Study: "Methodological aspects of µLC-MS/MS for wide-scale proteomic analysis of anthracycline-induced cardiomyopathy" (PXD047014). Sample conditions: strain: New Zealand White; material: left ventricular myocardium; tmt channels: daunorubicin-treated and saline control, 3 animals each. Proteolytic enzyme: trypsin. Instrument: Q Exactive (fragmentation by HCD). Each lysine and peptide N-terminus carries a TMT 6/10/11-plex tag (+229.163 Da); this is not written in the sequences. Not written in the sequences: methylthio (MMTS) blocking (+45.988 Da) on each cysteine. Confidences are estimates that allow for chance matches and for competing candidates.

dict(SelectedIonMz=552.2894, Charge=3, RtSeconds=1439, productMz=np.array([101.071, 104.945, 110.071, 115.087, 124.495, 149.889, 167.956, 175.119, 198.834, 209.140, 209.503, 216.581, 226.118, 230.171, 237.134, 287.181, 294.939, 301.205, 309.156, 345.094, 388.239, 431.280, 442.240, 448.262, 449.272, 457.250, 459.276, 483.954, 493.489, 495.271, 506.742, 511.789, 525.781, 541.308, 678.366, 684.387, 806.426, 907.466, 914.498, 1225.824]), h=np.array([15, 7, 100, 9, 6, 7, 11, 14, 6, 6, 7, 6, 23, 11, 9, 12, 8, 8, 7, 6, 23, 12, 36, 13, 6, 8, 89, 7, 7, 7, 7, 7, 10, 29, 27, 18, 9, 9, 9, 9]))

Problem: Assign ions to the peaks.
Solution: {"175.119": "y1 +R", "301.205": "b1 +A", "388.239": "b2 +S", "459.276": "b3 +A", "684.387": "b5 +PQ", "525.781": "b8^2 +TQH", "442.240": "y4-64", "541.308": "y5-64", "678.366": "y6-64", "806.426": "y7-64", "431.280": "a3", "209.140": "int. HV-28", "226.118": "int. PQ", "237.134": "int. HV", "101.071": "Imm-Q", "110.071": "Imm-H", "230.171": "intact tag"}

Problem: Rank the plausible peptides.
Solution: {"ASAPQTQHVSPM[Oxidation]R": "95%"}

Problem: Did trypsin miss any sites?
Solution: None.

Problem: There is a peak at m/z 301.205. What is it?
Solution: m/z 301.205 is b1: the first residue (A), charge 1+.